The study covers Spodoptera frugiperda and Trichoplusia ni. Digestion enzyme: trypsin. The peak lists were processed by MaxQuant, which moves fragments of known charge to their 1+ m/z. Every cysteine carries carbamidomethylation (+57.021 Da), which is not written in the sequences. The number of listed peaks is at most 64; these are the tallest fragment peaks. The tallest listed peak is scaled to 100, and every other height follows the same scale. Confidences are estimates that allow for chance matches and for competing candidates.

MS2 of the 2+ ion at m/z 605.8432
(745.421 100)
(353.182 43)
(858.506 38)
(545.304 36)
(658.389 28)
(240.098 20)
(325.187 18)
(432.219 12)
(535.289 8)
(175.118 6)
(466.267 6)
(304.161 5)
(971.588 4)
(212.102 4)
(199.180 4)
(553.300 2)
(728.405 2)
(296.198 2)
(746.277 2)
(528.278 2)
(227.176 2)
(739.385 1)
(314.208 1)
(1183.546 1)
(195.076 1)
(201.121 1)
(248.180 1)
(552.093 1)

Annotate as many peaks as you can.
175.118 = y1 +R, 304.161 = y2 +E, 432.219 = y3 +Q, 545.304 = y4 +L, 658.389 = y5 +I, 745.421 = y6 +S, 858.506 = y7 +L, 971.588 = y8 +I, 240.098 = b2 +[Gln->pyro-Glu]-QQ, 353.182 = b3 +I, 466.267 = b4 +L, 553.300 = b5 +S, 528.278 = y4-NH3, 535.289 = b5-H2O, 212.102 = a2, 325.187 = a3, 199.180 = internal IL-CO, 227.176 = internal IL, 296.198 = internal ILS-H2O, 314.208 = internal ILS

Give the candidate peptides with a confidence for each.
{"[Gln->pyro-Glu]-QQILSILQER": "99%"}

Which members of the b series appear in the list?
b2, b3, b4 and b5.

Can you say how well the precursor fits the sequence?
The calculated m/z is 605.8431, so the error is +0.1 ppm.

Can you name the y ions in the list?
y1, y2, y3, y4, y5, y6, y7 and y8.